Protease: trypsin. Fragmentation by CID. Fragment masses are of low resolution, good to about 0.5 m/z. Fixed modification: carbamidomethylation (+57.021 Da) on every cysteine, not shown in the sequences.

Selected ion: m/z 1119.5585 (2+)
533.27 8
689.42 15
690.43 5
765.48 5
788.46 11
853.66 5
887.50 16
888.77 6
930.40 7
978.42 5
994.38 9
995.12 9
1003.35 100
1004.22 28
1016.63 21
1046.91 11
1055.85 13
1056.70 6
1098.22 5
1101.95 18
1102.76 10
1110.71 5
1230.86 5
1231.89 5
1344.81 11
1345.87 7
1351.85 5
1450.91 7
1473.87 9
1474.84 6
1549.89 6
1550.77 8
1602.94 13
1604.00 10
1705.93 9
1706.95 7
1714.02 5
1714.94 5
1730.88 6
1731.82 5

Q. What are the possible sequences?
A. MTFKQEENTIEVVRPSDSK
ID confidence: 99%

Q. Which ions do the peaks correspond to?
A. {"y(5)": 533.27, "y(6)": 689.42, "y(6) 13C": 690.43, "b(6)": 765.48, "y(7)": 788.46, "b(14)^2+": 853.66, "y(8)": 887.50, "b(17)^2+ or y(17)^2+": 1003.35, "y(9)": 1016.63, "b(18)^2+": 1046.91, "p-H2O^2+": 1110.71, "y(11)": 1230.86, "y(12)": 1344.81, "y(12) 13C": 1345.87, "b(11)": 1351.85, "b(12)": 1450.91, "y(13)": 1473.87, "y(13) 13C": 1474.84, "b(13)": 1549.89, "y(14)": 1602.94, "y(14) 13C": 1604.00, "b(14)": 1705.93, "b(14) 13C": 1706.95, "y(15)-NH3": 1714.02, "y(15)-NH3 13C": 1714.94, "y(15)": 1730.88, "y(15) 13C": 1731.82}

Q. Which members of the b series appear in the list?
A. b6, b11, b12, b13, b14 and b18.

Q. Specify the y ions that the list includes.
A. y5, y6, y7, y8, y9, y11, y12, y13, y14 and y15.

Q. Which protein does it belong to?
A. Large ribosomal subunit protein uL6 (rplF, A6QJ77), residues 41 to 59.